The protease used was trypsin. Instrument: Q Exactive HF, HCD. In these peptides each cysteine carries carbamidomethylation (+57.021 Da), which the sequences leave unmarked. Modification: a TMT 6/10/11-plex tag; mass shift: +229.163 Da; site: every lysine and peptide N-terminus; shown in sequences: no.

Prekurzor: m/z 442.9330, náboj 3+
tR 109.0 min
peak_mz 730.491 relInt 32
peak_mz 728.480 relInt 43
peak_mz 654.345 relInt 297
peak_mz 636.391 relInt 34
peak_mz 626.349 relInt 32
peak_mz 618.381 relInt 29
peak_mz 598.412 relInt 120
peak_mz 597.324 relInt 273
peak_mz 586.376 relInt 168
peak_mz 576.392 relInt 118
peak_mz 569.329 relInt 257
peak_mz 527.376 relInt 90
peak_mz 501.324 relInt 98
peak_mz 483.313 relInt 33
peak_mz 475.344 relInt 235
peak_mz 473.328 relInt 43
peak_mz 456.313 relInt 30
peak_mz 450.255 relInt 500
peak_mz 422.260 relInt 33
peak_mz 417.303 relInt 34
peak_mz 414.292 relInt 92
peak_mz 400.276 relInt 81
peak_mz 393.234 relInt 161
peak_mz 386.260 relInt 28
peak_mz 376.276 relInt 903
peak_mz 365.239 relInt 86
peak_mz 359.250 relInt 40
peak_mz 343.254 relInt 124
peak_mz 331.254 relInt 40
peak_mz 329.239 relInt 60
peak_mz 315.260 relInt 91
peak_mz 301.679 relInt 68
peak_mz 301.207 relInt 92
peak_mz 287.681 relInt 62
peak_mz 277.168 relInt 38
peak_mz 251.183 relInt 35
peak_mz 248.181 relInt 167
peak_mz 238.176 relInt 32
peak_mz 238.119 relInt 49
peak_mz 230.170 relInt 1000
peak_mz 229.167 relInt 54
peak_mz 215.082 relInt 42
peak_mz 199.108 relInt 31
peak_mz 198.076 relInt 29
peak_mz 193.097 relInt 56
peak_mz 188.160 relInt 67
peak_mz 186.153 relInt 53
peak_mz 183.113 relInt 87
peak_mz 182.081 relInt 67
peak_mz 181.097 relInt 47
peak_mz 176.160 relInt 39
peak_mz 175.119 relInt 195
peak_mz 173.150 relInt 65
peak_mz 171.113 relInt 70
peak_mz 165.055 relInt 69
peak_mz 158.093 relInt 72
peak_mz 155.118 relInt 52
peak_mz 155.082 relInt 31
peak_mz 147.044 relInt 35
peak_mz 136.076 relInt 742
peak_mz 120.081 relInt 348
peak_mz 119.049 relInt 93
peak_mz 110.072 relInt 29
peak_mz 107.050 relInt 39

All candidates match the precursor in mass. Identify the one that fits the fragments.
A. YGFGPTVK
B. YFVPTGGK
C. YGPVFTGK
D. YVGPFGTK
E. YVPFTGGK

Option A. Matches among the b and y ions: 8 for A, 2 for B, 3 for C, 2 for D and 2 for E.

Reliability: very strong
Peaks accounted for: 230.170 [intact tag] | 376.276 [y1] | 136.076 [imm(Y)] | 450.255 [b2] | 120.081 [imm(F)] | 654.345 [b4] | 597.324 [b3] | 569.329 [a3] | 475.344 [y2] | 393.234 [b1] | 576.392 [y3] | 365.239 [a1] | 171.113 [internal-PT-28] | 181.097 [internal-PT-18] | 359.250 [y1-17] | 422.260 [a2] | 626.349 [a4] | 238.176 [y2(2+)] | 199.108 [internal-PT] | 155.082 [internal-GP]